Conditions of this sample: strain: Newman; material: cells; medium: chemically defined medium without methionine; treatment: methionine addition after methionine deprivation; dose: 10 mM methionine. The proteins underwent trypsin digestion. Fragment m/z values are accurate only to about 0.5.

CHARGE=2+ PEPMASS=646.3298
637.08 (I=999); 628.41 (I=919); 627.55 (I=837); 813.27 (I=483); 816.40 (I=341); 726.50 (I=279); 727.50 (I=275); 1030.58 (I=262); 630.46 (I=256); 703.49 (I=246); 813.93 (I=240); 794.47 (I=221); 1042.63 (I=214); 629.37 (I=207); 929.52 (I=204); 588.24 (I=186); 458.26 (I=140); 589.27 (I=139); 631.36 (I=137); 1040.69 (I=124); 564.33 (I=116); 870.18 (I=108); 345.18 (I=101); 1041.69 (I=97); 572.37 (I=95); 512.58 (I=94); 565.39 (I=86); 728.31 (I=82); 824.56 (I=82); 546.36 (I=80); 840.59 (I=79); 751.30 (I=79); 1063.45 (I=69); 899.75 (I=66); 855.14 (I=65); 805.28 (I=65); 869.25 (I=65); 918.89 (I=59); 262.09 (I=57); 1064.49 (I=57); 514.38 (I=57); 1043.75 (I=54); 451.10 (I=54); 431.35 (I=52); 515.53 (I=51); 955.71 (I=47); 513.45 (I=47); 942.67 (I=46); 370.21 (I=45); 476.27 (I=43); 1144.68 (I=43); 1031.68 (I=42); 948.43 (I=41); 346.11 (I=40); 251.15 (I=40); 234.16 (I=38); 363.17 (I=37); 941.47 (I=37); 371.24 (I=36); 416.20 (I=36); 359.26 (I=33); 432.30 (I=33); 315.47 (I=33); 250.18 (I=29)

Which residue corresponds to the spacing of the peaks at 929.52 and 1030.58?
The separation is 101.06, consistent with threonine (T) at residue mass 101.05.

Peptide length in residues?
It has 11 residues.

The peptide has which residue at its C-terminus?
Lysine [K].

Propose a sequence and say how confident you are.
1. NFTIIDPTDQK (confidence 99%)

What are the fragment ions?
a2+ at 234.16; b2+ at 262.09; b3-H2O+ at 345.18; b3+ at 363.17; b4-H2O+ at 458.26; b4+ at 476.27; b5-NH3+ at 572.37; y5+ at 588.24; prec-H2O++ at 637.08; y6+ at 703.49; y7+ at 816.40; y8+ at 929.52; y9+ at 1030.58; y9+ isotope at 1031.68

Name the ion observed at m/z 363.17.
m/z 363.17 represents b3+, namely the first 3 residues (NFT), charge 1+.